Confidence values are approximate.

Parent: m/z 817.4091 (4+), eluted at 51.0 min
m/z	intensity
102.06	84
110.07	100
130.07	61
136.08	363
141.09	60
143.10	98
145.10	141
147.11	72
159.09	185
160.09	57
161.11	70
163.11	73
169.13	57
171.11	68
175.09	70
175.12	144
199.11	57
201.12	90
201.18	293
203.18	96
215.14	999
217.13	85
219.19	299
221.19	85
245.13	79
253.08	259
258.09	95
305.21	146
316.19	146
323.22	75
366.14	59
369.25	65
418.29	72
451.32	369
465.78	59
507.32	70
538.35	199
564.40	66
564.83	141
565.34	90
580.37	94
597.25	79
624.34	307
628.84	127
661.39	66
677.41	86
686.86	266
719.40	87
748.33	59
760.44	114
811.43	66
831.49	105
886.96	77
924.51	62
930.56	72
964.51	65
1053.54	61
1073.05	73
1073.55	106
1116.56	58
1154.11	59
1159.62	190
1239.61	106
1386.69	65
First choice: [+304.2054]-FLTEEEGEFYNVPC[+57.0215]PPEGTDISK[+304.2054], high, 90%
Mods: an iTRAQ 8-plex tag on the N-terminus, carbamidomethylation on C14 and an iTRAQ 8-plex tag on K23; Formula: C132[13C]14H220N32[15N]2O48S; Calculated monoisotopic mass: 3265.5950 Da; Explained intensity: 20%; Backbone bonds with an ion: 7 of 22; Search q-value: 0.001; Measured neutral mass: 3265.607 Da; Order not shown by the fragments: F1-E5, G7-E8, Y10-C14, P15-I21
Peak assignments:
102.06	84	immonium E
110.07	100	none
130.07	61	none
136.08	363	immonium Y
141.09	60	none
143.10	98	none
145.10	141	none
147.11	72	none
159.09	185	none
160.09	57	none
161.11	70	none
163.11	73	none
169.13	57	none
171.11	68	none
175.09	70	none
175.12	144	none
199.11	57	none
201.12	90	none
201.18	293	none
203.18	96	none
215.14	999	none
217.13	85	none
219.19	299	none
221.19	85	none
245.13	79	none
253.08	259	none
258.09	95	none
305.21	146	none
316.19	146	none
323.22	75	none
366.14	59	none
369.25	65	none
418.29	72	none
451.32	369	y1
465.78	59	none
507.32	70	none
538.35	199	y2
564.40	66	none
564.83	141	none
565.34	90	none
580.37	94	none
597.25	79	none
624.34	307	y9++
628.84	127	none
661.39	66	none
677.41	86	none
686.86	266	none
719.40	87	none
748.33	59	none
760.44	114	none
811.43	66	none
831.49	105	none
886.96	77	none
924.51	62	b5
930.56	72	none
964.51	65	none
1053.54	61	b6
1073.05	73	none
1073.55	106	none
1116.56	58	none
1154.11	59	none
1159.62	190	none
1239.61	106	b8
1386.69	65	b9

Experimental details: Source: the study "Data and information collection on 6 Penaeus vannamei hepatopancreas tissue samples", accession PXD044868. In terms of species, the sample is from Penaeus vannamei. Experimental condition: material: hepatopancreas; treatment: white spot syndrome virus infection; time: 12 h post infection. The protease here was trypsin. Instrument = Q Exactive HF.